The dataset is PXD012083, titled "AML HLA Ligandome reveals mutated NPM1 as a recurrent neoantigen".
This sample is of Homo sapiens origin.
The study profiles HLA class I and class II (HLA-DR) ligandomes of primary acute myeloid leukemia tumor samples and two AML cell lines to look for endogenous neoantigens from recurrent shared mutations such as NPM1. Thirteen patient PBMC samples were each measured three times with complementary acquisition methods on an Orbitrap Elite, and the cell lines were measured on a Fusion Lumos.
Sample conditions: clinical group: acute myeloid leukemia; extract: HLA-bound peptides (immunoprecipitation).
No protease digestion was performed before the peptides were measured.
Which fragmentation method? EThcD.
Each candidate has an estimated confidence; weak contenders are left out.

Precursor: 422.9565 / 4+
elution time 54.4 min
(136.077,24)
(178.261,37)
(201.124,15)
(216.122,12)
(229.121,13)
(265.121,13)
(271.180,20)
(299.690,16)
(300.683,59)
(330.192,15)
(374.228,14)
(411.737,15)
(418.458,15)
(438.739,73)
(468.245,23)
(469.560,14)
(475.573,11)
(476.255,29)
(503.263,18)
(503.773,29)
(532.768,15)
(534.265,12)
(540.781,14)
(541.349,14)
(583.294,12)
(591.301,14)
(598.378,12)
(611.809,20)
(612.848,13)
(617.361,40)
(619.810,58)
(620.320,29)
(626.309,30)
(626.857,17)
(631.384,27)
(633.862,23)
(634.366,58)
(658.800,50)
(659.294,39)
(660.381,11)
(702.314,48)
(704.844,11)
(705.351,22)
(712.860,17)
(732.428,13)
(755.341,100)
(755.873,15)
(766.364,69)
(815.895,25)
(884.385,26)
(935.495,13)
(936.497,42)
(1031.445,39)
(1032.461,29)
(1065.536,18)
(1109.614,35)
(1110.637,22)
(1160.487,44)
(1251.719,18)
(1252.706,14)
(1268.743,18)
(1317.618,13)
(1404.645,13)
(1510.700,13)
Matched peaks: 411.737 y6 2+ | 476.255 y7 2+ | 540.781 y8 2+ | 591.301 y9 2+ | 619.810 y10 2+ | 712.860 y11 2+ | 475.573 y11 3+ | 374.228 z3 | 330.192 z5 2+ | 935.495 z7 | 468.245 z7 2+ | 532.768 z8 2+ | 583.294 z9 2+ | 611.809 z10 2+ | 704.844 z11 2+ | 265.121 b2 | 626.309 c5 | 755.341 c6 | 884.385 c7 | 1031.445 c8 | 1160.487 c9 | 658.800 c10 2+ | 702.314 c11 2+ | 766.364 c12 2+ | 660.381 z5+H | 936.497 z7+H | 1065.536 z8+H | 418.458 prec-H2O 4+ | 136.077 imm(Y)
Rank 1: YTWGTEEFERSKR, 0.99
PTMs: none
Calculated mass: 1687.7954 Da
Error: +0.9 ppm
Bond coverage: 11 of 12
Species: Homo sapiens
Neutral mass: 1687.797 Da